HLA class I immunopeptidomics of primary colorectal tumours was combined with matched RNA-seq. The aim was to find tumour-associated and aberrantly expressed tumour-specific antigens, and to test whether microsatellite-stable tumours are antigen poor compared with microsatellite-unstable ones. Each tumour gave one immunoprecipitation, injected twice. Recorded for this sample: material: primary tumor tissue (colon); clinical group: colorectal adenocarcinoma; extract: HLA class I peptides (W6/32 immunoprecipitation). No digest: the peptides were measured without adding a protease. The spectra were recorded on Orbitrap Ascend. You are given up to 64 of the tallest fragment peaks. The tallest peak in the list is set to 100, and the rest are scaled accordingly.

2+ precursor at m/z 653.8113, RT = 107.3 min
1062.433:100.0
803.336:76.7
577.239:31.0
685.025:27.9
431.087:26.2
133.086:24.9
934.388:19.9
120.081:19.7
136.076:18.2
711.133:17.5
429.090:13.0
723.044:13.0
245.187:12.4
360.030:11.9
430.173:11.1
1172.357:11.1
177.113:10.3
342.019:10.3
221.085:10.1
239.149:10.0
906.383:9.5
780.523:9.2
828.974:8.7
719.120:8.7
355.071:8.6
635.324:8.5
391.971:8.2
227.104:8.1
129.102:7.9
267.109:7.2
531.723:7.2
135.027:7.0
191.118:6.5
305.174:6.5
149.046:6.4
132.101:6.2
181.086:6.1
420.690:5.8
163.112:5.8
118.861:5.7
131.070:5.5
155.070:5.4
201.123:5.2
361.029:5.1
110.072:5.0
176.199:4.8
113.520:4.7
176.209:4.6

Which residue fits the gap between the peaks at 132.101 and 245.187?
They sit 113.086 apart, and that matches leucine or isoleucine (L/I) (residue mass 113.084).

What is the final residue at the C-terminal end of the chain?
Leucine or isoleucine (L/I)

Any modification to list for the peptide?
No reportable modification.

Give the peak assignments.
132.101 -> y1 | 245.187 -> y2 | 267.109 -> b2 | 430.173 -> b3 | 577.239 -> b4 | 803.336 -> b6 | 934.388 -> b7 | 1062.433 -> b8 | 531.723 -> b8++ | 906.383 -> a7 | 227.104 -> internal PE | 110.072 -> imm. H | 120.081 -> imm. F | 136.076 -> imm. Y

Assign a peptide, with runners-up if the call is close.
HEYFPEMQIL, probability 0.99

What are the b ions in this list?
b2, b3, b4, b6, b7 and b8.

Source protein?
3-hydroxy-3-methylglutaryl-coenzyme A reductase (HMGCR, P04035), residues 672 to 681.

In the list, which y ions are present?
y1 and y2.